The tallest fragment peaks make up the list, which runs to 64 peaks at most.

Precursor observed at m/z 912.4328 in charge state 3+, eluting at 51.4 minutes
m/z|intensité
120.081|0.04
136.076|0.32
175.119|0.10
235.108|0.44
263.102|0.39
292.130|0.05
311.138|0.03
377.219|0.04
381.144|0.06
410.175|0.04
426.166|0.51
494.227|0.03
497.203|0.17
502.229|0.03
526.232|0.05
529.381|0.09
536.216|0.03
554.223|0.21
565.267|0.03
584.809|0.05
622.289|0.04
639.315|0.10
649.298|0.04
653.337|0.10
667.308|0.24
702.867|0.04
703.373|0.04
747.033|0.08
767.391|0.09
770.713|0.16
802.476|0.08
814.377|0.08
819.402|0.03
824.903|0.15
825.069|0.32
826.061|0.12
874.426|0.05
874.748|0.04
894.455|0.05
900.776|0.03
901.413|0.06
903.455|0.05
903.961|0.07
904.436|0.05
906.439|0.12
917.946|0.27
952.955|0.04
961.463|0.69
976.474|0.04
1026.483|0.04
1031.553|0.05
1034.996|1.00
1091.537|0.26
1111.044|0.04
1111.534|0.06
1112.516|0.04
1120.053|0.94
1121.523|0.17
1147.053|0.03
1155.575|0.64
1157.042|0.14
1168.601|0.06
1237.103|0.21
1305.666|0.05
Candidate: DFYAGLFSWDEVHHNDASDLLKR
ID confidence: confident
Chemical formula: C124H175N33O38
Calculated mass: 2734.2776 Da
Error: -0.4 ppm
Backbone bonds with an ion: 16 of 22
Precursor neutral mass: 2734.277 Da
Order not shown by the fragments: D1-F2, N15-D16, A17-D19, L20-K22
Explained peaks: y17^2+ (1034.996), y19^2+ (1120.053), y16^2+ (961.463), y20^2+ (1155.575), b3 (426.166), a2 (235.108), b2 (263.102), y21^3+ (825.069), immonium Y (136.076), y15^2+ (917.946), y18^2+ (1091.537), b6 (667.308), y21^2+ (1237.103), b5 (554.223), b4 (497.203), y20^3+ (770.713), y14^2+ (824.903), prec-H2O^3+ (906.439), a6 (639.315), y1 (175.119), y11^2+ (653.337), y13^2+ (767.391), y4 (529.381), b7 (814.377), y7 (802.476), y10 (1168.601), y19-NH3^2+ (1111.534), b8 (901.413), y11 (1305.666), internal YAG (292.130), y9 (1031.553), a5 (526.232), y10^2+ (584.809), y12^2+ isotope (703.373), y16-NH3^2+ (952.955), immonium F (120.081), y17-NH3^2+ (1026.483), b6-H2O (649.298), y19-H2O^2+ (1111.044), y12^2+ (702.867), b5-H2O (536.216), y20-NH3^2+ (1147.053), internal FY (311.138)

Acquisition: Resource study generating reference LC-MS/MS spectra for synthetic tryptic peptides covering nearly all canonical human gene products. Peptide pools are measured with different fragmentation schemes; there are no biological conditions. Fragmentation used: HCD. No biological sample was used; the peptides were synthesised.